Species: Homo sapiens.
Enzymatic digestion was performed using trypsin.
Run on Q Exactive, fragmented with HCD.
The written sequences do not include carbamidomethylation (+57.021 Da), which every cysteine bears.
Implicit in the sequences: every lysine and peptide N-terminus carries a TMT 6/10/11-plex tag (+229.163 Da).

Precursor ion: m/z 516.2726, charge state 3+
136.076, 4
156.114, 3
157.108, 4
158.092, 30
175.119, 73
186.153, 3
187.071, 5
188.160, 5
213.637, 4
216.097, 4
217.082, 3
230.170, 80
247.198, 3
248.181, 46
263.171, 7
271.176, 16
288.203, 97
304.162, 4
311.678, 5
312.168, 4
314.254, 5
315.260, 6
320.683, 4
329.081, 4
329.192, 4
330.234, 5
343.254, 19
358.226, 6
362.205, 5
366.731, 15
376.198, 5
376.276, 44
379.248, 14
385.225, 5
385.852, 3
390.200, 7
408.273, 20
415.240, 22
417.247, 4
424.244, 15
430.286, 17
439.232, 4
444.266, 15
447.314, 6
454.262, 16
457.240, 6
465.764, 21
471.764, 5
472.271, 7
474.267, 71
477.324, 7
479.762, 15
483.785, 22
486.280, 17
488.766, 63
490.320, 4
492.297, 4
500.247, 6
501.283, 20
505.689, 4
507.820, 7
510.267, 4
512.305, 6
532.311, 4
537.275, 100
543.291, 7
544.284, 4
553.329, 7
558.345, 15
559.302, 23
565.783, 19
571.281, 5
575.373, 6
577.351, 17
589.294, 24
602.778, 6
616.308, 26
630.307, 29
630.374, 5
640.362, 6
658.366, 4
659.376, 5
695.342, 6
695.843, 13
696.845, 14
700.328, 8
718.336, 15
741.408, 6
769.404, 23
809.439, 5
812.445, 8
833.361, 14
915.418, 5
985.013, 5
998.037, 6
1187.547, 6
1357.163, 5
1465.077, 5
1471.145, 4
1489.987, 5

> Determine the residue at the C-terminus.
That is arginine (R).

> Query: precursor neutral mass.
Mass (neutral) 1545.796 Da, computed as (m/z − 1.00728) × 3.

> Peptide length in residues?
It has 11 residues.

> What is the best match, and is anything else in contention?
ISQRDEN[Deamidated]GELR (prob. 99%)

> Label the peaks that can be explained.
175.119 (y1), 288.203 (y2), 417.247 (y3), 474.267 (y4), 589.294 (y5), 718.336 (y6), 833.361 (y7), 602.778 (y10^2), 343.254 (b1), 430.286 (b2), 558.345 (b3), 415.240 (b5^2), 479.762 (b6^2), 537.275 (b7^2), 565.783 (b8^2), 630.307 (b9^2), 157.108 (y1-18), 158.092 (y1-17), 271.176 (y2-17), 457.240 (y4-17), 571.281 (y5-18), 700.328 (y6-18), 812.445 (b5-17), 315.260 (a1), 510.267 (parent-18^3), 187.071 (int(GE)), 216.097 (int(SQ)), 230.170 (intact tag)

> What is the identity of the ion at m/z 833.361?
The ion y7 gives the peak at m/z 833.361; it corresponds to the last 7 residues (DENGELR), charge 1+.